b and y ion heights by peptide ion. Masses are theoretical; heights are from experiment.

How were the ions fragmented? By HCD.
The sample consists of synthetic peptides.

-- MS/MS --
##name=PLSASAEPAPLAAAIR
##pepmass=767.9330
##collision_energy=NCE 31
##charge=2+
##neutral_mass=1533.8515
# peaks
- (175.119, 44) "y1"
- (211.144, 173) "b2"
- (288.203, 17) "y2"
- (298.176, 145) "b3"
- (359.240, 16) "y3"
- (369.213, 100) "b4"
- (430.277, 13) "y4"
- (456.245, 58) "b5"
- (501.314, 14) "y5"
- (527.282, 59) "b6"
- (656.325, 149) "b7"
- (711.451, 99) "y7"
- (782.488, 37) "y8"
- (824.415, 16) "b9"
- (879.541, 999) "y9"
- (1008.584, 188) "y10"
- (1079.621, 154) "y11"
- (1166.653, 195) "y12"
- (1237.690, 77) "y13"
- (1324.722, 213) "y14"
- (1437.806, 22) "y15"

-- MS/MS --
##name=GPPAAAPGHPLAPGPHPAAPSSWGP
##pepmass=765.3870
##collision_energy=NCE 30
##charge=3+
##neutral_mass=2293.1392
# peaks
- (116.071, 653) "y1"
- (155.081, 269) "b2"
- (173.092, 999) "y2"
- (252.134, 72) "b3"
- (323.171, 81) "b4"
- (359.171, 68) "y3"
- (394.208, 112) "b5"
- (465.246, 247) "b6"
- (630.288, 56) "y6"
- (713.373, 52) "b16²⁺"
- (756.379, 179) "b9"
- (797.418, 48) "b18²⁺"
- (832.936, 178) "b19²⁺"
- (869.415, 44) "y9"
- (915.458, 136) "y19²⁺"
- (924.979, 61) "b21²⁺"
- (950.976, 111) "y20²⁺"
- (968.495, 159) "b22²⁺"
- (986.495, 43) "y21²⁺"
- (1022.013, 54) "y22²⁺"
- (1037.553, 64) "b12"
- (1061.535, 260) "b23²⁺"
- (1070.540, 347) "y23²⁺"
- (1090.045, 314) "b24²⁺"
- (1257.601, 68) "y13"
- (1425.739, 65) "b16"
- (1538.775, 43) "y16"

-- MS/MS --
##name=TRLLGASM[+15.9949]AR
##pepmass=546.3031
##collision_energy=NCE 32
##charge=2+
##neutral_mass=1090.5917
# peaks
- (175.119, 999) "y1"
- (246.156, 236) "y2"
- (258.156, 818) "b2"
- (361.187, 46) "y7²⁺"
- (371.240, 238) "b3"
- (393.191, 39) "y3"
- (423.729, 56) "b8²⁺"
- (480.223, 136) "y4"
- (495.779, 174) "y9²⁺"
- (541.346, 115) "b5"
- (551.261, 159) "y5"
- (608.282, 960) "y6"
- (612.383, 415) "b6"
- (699.415, 360) "b7"
- (721.366, 570) "y7"
- (834.450, 855) "y8"
- (846.450, 294) "b8"
- (917.487, 233) "b9"

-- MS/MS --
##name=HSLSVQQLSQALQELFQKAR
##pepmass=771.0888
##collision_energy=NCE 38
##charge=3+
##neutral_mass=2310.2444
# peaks
- (175.119, 400) "y1"
- (225.098, 658) "b2"
- (246.156, 209) "y2"
- (325.193, 63) "y5²⁺"
- (326.674, 334) "b6²⁺"
- (338.182, 182) "b3"
- (374.251, 274) "y3"
- (390.704, 295) "b7²⁺"
- (425.214, 347) "b4"
- (447.246, 288) "b8²⁺"
- (490.762, 148) "b9²⁺"
- (502.310, 278) "y4"
- (510.285, 88) "y8²⁺"
- (524.283, 510) "b5"
- (590.309, 264) "b11²⁺"
- (649.378, 481) "y5"
- (652.341, 604) "b6"
- (762.462, 564) "y6"
- (780.400, 815) "b7"
- (891.505, 686) "y7"
- (893.484, 353) "b8"
- (894.492, 139) "y15²⁺"
- (980.516, 153) "b9"
- (1019.563, 999) "y8"
- (1108.575, 91) "b10"
- (1132.647, 619) "y9"
- (1179.612, 211) "b11"
- (1203.684, 475) "y10"
- (1331.743, 192) "y11"
- (1418.775, 307) "y12"
- (1420.754, 93) "b13"
- (1531.859, 101) "y13"

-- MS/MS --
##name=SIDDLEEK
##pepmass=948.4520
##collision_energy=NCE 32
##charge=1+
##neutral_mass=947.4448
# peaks
- (276.155, 579) "y2"
- (405.198, 824) "y3"
- (431.177, 773) "b4"
- (518.282, 999) "y4"
- (544.261, 443) "b5"
- (633.309, 757) "y5"
- (673.304, 785) "b6"
- (748.336, 719) "y6"
- (802.346, 857) "b7"

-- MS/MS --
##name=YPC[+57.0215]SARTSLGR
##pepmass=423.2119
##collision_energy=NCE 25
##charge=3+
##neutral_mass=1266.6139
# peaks
- (175.119, 10) "y1"
- (232.140, 3) "y2"
- (261.123, 29) "b2"
- (345.206, 2) "y6²⁺"
- (345.224, 5) "y3"
- (368.166, 3) "b6²⁺"
- (380.725, 17) "y7²⁺"
- (421.154, 8) "b3"
- (424.241, 128) "y8²⁺"
- (432.257, 6) "y4"
- (504.256, 523) "y9²⁺"
- (533.304, 9) "y5"
- (547.258, 3) "b10²⁺"
- (552.783, 999) "y10²⁺"

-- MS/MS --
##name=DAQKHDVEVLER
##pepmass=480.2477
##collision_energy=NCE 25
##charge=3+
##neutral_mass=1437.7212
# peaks
- (175.119, 185) "y1"
- (187.071, 296) "b2"
- (209.126, 50) "y3²⁺"
- (258.661, 89) "y4²⁺"
- (290.646, 152) "b5²⁺"
- (304.162, 218) "y2"
- (315.130, 63) "b3"
- (323.182, 20) "y5²⁺"
- (348.159, 999) "b6²⁺"
- (372.716, 108) "y6²⁺"
- (397.693, 695) "b7²⁺"
- (417.246, 746) "y3"
- (430.230, 40) "y7²⁺"
- (443.225, 14) "b4"
- (462.215, 751) "b8²⁺"
- (498.759, 252) "y8²⁺"
- (511.749, 338) "b9²⁺"
- (516.314, 836) "y4"
- (562.807, 265) "y9²⁺"
- (568.291, 50) "b10²⁺"
- (580.284, 39) "b5"
- (626.836, 262) "y10²⁺"
- (632.812, 40) "b11²⁺"
- (645.357, 874) "y5"
- (662.354, 36) "y11²⁺"
- (695.311, 240) "b6"
- (744.425, 188) "y6"
- (794.379, 47) "b7"
- (859.452, 89) "y7"
- (923.422, 51) "b8"
- (996.511, 33) "y8"
- (1022.490, 14) "b9"

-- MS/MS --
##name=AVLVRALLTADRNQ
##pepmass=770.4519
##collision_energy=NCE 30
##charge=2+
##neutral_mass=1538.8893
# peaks
- (147.076, 603) "y1"
- (171.113, 146) "b2"
- (261.119, 129) "y2"
- (284.197, 267) "b3"
- (383.265, 67) "b4"
- (417.220, 999) "y3"
- (532.247, 78) "y4"
- (539.366, 173) "b5"
- (579.323, 94) "y10²⁺"
- (603.284, 107) "y5"
- (610.404, 58) "b6"
- (628.857, 45) "y11²⁺"
- (640.396, 481) "b12²⁺"
- (685.399, 33) "y12²⁺"
- (697.417, 478) "b13²⁺"
- (704.332, 222) "y6"
- (723.488, 122) "b7"
- (734.933, 20) "y13²⁺"
- (817.416, 179) "y7"
- (836.572, 182) "b8"
- (930.500, 136) "y8"
- (937.619, 101) "b9"
- (1001.537, 225) "y9"
- (1008.656, 62) "b10"
- (1123.683, 522) "b11"

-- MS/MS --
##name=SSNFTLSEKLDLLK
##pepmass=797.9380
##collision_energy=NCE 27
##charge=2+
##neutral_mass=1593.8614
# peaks
- (147.113, 339) "y1"
- (175.071, 59) "b2"
- (260.197, 222) "y2"
- (289.114, 260) "b3"
- (373.281, 259) "y3"
- (436.183, 197) "b4"
- (488.308, 164) "y4"
- (537.230, 169) "b5"
- (580.350, 128) "y10²⁺"
- (601.392, 136) "y5"
- (611.801, 50) "b11²⁺"
- (650.314, 91) "b6"
- (653.884, 260) "y11²⁺"
- (668.343, 73) "b12²⁺"
- (710.906, 471) "y12²⁺"
- (724.885, 20) "b13²⁺"
- (729.487, 159) "y6"
- (737.346, 25) "b7"
- (754.422, 172) "y13²⁺"
- (858.529, 213) "y7"
- (866.389, 20) "b8"
- (945.562, 999) "y8"
- (1058.646, 624) "y9"
- (1107.568, 80) "b10"
- (1159.693, 839) "y10"
- (1222.595, 268) "b11"
- (1306.762, 153) "y11"
- (1335.679, 168) "b12"
- (1420.805, 43) "y12"
- (1448.763, 147) "b13"

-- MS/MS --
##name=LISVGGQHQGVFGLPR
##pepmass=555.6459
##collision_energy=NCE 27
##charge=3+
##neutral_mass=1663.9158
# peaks
- (175.119, 23) "y1"
- (227.175, 163) "b2"
- (272.172, 22) "y2"
- (314.207, 22) "b3"
- (442.277, 16) "y4"
- (505.780, 32) "y9²⁺"
- (589.346, 59) "y5"
- (598.320, 46) "y11²⁺"
- (626.831, 206) "y12²⁺"
- (676.365, 112) "y13²⁺"
- (719.881, 999) "y14²⁺"
- (745.436, 39) "y7"
- (776.423, 77) "y15²⁺"
- (873.494, 23) "y8"

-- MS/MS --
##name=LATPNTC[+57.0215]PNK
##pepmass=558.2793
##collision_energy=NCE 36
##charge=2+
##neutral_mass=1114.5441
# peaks
- (147.113, 100) "y1"
- (185.128, 904) "b2"
- (261.156, 81) "y2"
- (286.176, 167) "b3"
- (358.208, 722) "y3"
- (367.169, 6) "y6²⁺"
- (415.695, 670) "y7²⁺"
- (466.219, 103) "y8²⁺"
- (518.239, 229) "y4"
- (619.287, 313) "y5"
- (733.330, 418) "y6"
- (830.383, 999) "y7"
- (931.430, 187) "y8"
- (1002.467, 76) "y9"

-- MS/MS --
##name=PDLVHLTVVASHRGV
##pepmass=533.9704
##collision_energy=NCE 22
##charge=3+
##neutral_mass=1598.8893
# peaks
- (118.086, 176) "y1"
- (213.087, 472) "b2"
- (278.154, 198) "y5²⁺"
- (313.672, 237) "y6²⁺"
- (326.171, 283) "b3"
- (338.195, 82) "b6²⁺"
- (363.206, 427) "y7²⁺"
- (388.719, 487) "b7²⁺"
- (412.741, 176) "y8²⁺"
- (425.239, 128) "b4"
- (438.253, 534) "b8²⁺"
- (463.264, 266) "y9²⁺"
- (468.268, 258) "y4"
- (487.787, 588) "b9²⁺"
- (519.806, 181) "y10²⁺"
- (523.306, 393) "b10²⁺"
- (555.300, 589) "y5"
- (562.298, 139) "b5"
- (588.336, 891) "y11²⁺"
- (626.337, 889) "y6"
- (637.870, 597) "y12²⁺"
- (675.382, 98) "b6"
- (694.412, 890) "y13²⁺"
- (725.405, 604) "y7"
- (751.926, 999) "y14²⁺"
- (776.430, 95) "b7"
- (824.474, 145) "y8"
- (875.499, 293) "b8"
- (925.521, 138) "y9"

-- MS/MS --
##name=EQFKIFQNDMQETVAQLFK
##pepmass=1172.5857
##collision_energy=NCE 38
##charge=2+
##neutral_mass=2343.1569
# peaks
- (147.113, 284) "y1"
- (258.108, 999) "b2"
- (294.181, 686) "y2"
- (405.177, 296) "b3"
- (407.265, 366) "y3"
- (533.272, 68) "b4"
- (535.324, 114) "y4"
- (606.361, 506) "y5"
- (646.356, 418) "b5"
- (705.429, 123) "y6"
- (793.424, 135) "b6"
- (806.477, 141) "y7"
- (935.520, 73) "y8"